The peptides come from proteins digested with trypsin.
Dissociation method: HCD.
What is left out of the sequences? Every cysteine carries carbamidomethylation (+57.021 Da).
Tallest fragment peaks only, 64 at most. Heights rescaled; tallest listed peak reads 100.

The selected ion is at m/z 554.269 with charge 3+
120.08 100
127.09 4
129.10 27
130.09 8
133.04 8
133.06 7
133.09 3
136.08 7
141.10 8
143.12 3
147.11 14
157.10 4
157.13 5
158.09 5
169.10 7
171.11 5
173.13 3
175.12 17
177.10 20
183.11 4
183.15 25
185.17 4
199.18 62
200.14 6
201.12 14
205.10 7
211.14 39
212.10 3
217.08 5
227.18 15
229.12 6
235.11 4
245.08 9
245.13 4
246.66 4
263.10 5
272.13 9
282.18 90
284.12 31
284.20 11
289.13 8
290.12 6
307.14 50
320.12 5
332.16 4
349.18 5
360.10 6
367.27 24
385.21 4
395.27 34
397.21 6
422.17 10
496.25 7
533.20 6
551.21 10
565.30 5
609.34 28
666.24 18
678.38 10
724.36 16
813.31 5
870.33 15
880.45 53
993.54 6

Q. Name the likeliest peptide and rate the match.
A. PLAIPADLGFDEDCK, high, 99%

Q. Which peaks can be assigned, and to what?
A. 120.08 imm. F | 282.18 b3 | 307.14 y2 | 211.14 b2 | 395.27 b4 | 284.12 internal PAD | 129.10 y1-H2O | 183.15 a2 | 367.27 a4 | 177.10 internal GF-CO | 666.24 y5 | 870.33 y7 | 147.11 y1 | 201.12 internal DL-CO | 551.21 y4 | 678.38 b7 | 422.17 y3 | 245.08 internal DE | 133.04 imm. C(cam) | 289.13 y2-H2O | 141.10 internal PA-CO | 130.09 y1-NH3 | 169.10 internal PA | 205.10 internal GF | 290.12 y2-NH3 | 229.12 internal DL | 360.10 internal DED | 533.20 y4-H2O | 171.11 internal LG | 813.31 y6 | 263.10 internal FD | 320.12 internal GFD | 217.08 internal DE-CO | 235.11 internal FD-CO | 143.12 internal LG-CO

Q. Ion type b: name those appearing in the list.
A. b2, b3, b4 and b7.

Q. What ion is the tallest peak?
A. m/z 120.08 is imm. F: the immonium ion of phenylalanine.